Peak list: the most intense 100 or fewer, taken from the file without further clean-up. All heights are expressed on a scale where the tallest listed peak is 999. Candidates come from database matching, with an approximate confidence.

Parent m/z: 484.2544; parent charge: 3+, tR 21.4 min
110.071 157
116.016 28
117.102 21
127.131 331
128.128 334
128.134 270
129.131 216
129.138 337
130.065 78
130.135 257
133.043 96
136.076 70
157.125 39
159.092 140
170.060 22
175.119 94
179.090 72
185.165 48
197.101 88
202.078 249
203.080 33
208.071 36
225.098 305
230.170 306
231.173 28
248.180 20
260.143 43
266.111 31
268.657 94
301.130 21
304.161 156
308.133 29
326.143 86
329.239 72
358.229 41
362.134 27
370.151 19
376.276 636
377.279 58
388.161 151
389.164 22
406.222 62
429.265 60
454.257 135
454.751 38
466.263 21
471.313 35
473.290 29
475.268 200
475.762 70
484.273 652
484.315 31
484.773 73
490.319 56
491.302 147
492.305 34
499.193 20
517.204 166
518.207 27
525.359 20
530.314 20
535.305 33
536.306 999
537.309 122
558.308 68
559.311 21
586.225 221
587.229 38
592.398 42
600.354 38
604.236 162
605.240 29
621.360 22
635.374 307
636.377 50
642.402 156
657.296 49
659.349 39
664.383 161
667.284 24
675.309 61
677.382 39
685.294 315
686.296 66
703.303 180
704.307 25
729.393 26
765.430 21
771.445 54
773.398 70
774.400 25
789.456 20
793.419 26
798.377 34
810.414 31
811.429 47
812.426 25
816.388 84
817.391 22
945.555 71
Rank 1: SHYESVLVC[Carbamidomethyl]K[TMT6plex] (99%)
Molecular formula: C61[13C]4H104N15[15N]O19S; Calculated monoisotopic mass: 1449.7489 Da; Explained intensity: 62%; Backbone bonds with an ion: 8 of 9; Precursor neutral mass: 1449.741 Da; Order taken from the database: S1-H2
Fragment ions: 110.071 imm. H | 127.131 reporter | 128.128 reporter | 128.134 reporter | 129.131 reporter | 129.138 reporter | 130.135 reporter | 133.043 imm. C(cam) | 136.076 imm. Y | 197.101 a2 | 225.098 b2 | 230.170 cleaved tag | 231.173 cleaved tag+i | 260.143 y2-NH3^2 | 268.657 y2^2 | 301.130 int(HY) | 370.151 b3-H2O | 376.276 y1 | 377.279 y1+i | 388.161 b3 | 389.164 b3+i | 499.193 b4-H2O | 517.204 b4 | 518.207 b4+i | 536.306 y2 | 537.309 y2+i | 586.225 b5-H2O | 587.229 b5-H2O+i | 604.236 b5 | 605.240 b5+i | 635.374 y3 | 636.377 y3+i | 675.309 a6 | 685.294 b6-H2O | 686.296 b6-H2O+i | 703.303 b6 | 704.307 b6+i | 798.377 b7-H2O | 816.388 b7 | 817.391 b7+i

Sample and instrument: Organism(s): Chryseobacterium sp. P567. Conditions of this sample: strain: WX1; material: cells; time: 24 h; medium: doxycycline degradation medium. Proteolysis was carried out with trypsin. Acquired on Orbitrap Exploris 480 with HCD.